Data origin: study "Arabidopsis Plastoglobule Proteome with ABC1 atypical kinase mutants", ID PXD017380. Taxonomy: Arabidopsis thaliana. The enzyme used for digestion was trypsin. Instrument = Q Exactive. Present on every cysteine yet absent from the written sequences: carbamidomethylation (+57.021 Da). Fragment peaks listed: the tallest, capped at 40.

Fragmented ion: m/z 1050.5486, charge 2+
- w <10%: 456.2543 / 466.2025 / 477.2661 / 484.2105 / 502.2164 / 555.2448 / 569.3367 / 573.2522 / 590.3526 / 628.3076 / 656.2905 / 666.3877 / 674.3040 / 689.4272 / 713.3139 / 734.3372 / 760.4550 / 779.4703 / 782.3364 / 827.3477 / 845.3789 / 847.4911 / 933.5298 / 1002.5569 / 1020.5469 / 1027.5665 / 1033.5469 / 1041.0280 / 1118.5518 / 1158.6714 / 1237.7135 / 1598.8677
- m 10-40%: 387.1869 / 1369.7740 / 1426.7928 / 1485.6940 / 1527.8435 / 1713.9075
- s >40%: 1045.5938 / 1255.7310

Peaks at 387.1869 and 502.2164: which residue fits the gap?
The gap comes to 115.0295. The residue that fits is aspartate (D), residue mass 115.0269.

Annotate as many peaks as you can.
387.19	b4
477.27	y5
484.21	b5-H2O
502.22	b5
555.24	b6-H2O
573.25	b6
590.35	y6
656.29	b7-H2O
674.30	b7
689.43	y7
713.31	b8-H2O
760.46	y8
827.35	b9-H2O
847.49	y9
1045.59	y11
1158.67	y12
1237.71	y13-H2O
1255.73	y13
1369.77	y14
1426.79	y15
1527.84	y16
1598.87	y17
1713.91	y18

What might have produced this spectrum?
[Acetyl]-SSAVDATGNPIPTSAVLTASAK
Conf.: confident, 99%

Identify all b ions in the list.
b4, b5, b6 and b7.

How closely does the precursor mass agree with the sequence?
Calc. m/z 1050.5446, error +3.8 ppm.